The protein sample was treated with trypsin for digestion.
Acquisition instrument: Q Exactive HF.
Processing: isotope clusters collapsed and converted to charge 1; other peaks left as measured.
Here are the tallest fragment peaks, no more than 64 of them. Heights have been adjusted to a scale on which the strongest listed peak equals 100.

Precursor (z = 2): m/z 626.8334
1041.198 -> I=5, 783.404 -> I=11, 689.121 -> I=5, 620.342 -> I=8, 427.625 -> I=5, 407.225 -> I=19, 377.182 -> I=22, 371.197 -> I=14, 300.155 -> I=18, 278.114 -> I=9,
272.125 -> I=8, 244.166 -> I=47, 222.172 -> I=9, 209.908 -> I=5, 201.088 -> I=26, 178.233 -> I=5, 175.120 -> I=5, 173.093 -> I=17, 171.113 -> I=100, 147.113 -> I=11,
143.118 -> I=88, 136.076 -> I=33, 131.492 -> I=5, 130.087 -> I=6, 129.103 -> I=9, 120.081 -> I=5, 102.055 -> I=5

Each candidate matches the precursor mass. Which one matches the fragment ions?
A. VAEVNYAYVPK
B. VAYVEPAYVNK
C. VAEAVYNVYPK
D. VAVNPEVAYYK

It's C: VAEAVYNVYPK. b and y ions matched in the spectrum: 4 for A, 2 for B, 8 for C and 2 for D.

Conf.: 0.99
Assigned peaks: immonium E (102.055) | y1-H2O (129.103) | y1-NH3 (130.087) | immonium Y (136.076) | a2 (143.118) | y1 (147.113) | b2 (171.113) | internal-AE-CO (173.093) | internal-AE (201.088) | y2 (244.166) | internal-AEA (272.125) | internal-YN (278.114) | b3 (300.155) | b4 (371.197) | internal-VYN (377.182) | y3 (407.225) | y5 (620.342) | y6 (783.404)